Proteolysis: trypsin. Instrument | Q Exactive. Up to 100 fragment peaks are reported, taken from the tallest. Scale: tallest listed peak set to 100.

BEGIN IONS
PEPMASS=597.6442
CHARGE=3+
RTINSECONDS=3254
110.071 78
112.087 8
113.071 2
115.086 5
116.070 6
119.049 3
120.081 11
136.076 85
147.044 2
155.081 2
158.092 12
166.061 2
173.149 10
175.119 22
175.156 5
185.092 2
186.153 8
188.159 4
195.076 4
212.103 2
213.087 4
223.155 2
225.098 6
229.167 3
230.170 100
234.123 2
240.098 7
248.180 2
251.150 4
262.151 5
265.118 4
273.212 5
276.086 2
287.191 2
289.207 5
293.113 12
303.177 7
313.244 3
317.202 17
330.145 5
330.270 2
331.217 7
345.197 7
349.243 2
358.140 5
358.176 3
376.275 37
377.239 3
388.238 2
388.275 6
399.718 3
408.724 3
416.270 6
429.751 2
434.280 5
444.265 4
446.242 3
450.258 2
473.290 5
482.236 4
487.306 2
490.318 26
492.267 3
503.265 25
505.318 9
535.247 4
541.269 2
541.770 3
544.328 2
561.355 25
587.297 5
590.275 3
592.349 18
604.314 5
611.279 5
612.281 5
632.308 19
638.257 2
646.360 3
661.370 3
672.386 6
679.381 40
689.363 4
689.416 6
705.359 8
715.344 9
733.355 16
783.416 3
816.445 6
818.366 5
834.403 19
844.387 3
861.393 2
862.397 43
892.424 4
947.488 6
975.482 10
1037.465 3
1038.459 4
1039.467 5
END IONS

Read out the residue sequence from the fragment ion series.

Since the precursor at m/z 597.6442 has charge 3+, its neutral mass is 1789.911 Da.

Reading from the C-terminal end, the y series starts at water plus a proton (19.018):
y1 376.275: +357.257 = K(+229.16)
y2 505.318: +129.043 = E
y3 592.349: +87.031 = S
y4 679.381: +87.032 = S
y5 816.445: +137.064 = H
From the last y ion to the whole peptide (MH+): 974.47 = unidentified residues

The b series goes from the N-terminus, and its starting value is a proton (1.007):
b1 331.217: +330.210 = T with the terminal +229.16
b2 388.238: +57.021 = G
b3 503.265: +115.027 = D
b4 632.308: +129.043 = E
b5 733.355: +101.047 = T
b6 862.397: +129.042 = E
b7 975.482: +113.085 = L/I

For the matched peptide, [TMT6plex]-TGDETELHSSEK[TMT6plex], the calculated mass is 1789.910 Da. Note that the steps do not separate L from I.

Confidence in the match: confident
What each peak is: 110.071 -> imm. H, 230.170 -> cleaved tag, 331.217 -> b1, 376.275 -> y1, 388.238 -> b2, 399.718 -> y5-H2O(2+), 408.724 -> y5(2+), 487.306 -> y2-H2O, 503.265 -> b3, 505.318 -> y2, 592.349 -> y3, 604.314 -> a4, 632.308 -> b4, 661.370 -> y4-H2O, 679.381 -> y4, 705.359 -> a5, 715.344 -> b5-H2O, 733.355 -> b5, 816.445 -> y5, 834.403 -> a6, 844.387 -> b6-H2O, 862.397 -> b6, 947.488 -> a7, 975.482 -> b7